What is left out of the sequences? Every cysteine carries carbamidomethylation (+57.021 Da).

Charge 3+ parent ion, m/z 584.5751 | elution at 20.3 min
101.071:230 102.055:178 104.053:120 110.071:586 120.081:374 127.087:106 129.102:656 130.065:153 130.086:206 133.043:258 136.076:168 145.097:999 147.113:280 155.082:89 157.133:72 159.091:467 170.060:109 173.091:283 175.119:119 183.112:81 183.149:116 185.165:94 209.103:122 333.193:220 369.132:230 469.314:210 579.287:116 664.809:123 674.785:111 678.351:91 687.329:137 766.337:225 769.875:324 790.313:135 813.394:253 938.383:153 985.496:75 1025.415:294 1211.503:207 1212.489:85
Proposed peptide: TACAHWSGN(+0.98)CCLWK
Confidence: very strong
Formula: C74H106N22O22S3
Monoisotopic mass: 1750.7014 Da
Bonds covered: 8 of 13
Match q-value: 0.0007
Observed mass: 1750.703 Da
Order taken from the database: T1-A2, C3-A4, G8-N9, C10-L12
Peaks accounted for: 145.10 -> a2 | 129.10 -> y1-H2O | 110.07 -> H immonium | 159.09 -> W immonium | 1025.42 -> y8 | 173.09 -> b2 | 147.11 -> y1 | 133.04 -> C(cam) immonium | 369.13 -> internal CAH | 766.34 -> y5 | 333.19 -> y2 | 1211.50 -> y9 | 130.09 -> y1-NH3 | 938.38 -> y7 | 790.31 -> y12^2 | 209.10 -> internal AH | 674.79 -> y10^2 | 155.08 -> b2-H2O

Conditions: enzyme=trypsin. The spectra were recorded on Orbitrap Exploris 480.